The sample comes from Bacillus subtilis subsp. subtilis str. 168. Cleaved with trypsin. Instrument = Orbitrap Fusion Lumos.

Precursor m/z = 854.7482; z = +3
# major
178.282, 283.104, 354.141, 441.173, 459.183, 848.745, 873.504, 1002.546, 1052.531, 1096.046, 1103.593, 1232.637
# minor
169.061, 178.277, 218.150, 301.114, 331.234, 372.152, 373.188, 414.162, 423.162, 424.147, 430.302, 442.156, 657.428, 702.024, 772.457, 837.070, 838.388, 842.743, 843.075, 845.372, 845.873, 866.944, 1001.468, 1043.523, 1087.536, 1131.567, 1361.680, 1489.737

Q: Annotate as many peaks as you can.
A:
* 169.061 = b2-H2O
* 218.150 = y2
* 283.104 = b3-H2O
* 301.114 = b3
* 331.234 = y3
* 354.141 = b4-H2O
* 372.152 = b4
* 373.188 = internal PFQ
* 430.302 = y4
* 441.173 = b5-H2O
* 442.156 = b5-NH3
* 459.183 = b5
* 657.428 = y6
* 772.457 = y7
* 845.372 = b15(2+)
* 845.873 = b15(2+) 13C
* 848.745 = parent-H2O(3+)
* 873.504 = y8
* 1002.546 = y9
* 1043.523 = y18-H2O(2+)
* 1052.531 = y18(2+)
* 1087.536 = y19-NH3(2+)
* 1096.046 = y19(2+)
* 1103.593 = y10
* 1131.567 = y20(2+)
* 1232.637 = y11
* 1361.680 = y12
* 1489.737 = y13

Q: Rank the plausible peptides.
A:
1. EGNASPFQNKQEETETDLNVLAK (confident)

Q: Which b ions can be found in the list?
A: b3, b4, b5 and b15.

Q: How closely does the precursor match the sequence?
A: The error is -0.7 ppm relative to the theoretical m/z of 854.7488.

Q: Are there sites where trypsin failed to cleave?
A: 1: after K10.

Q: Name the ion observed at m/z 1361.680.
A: The m/z 1361.680 peak is y12, meaning the last 12 residues (EETETDLNVLAK), charge 1+.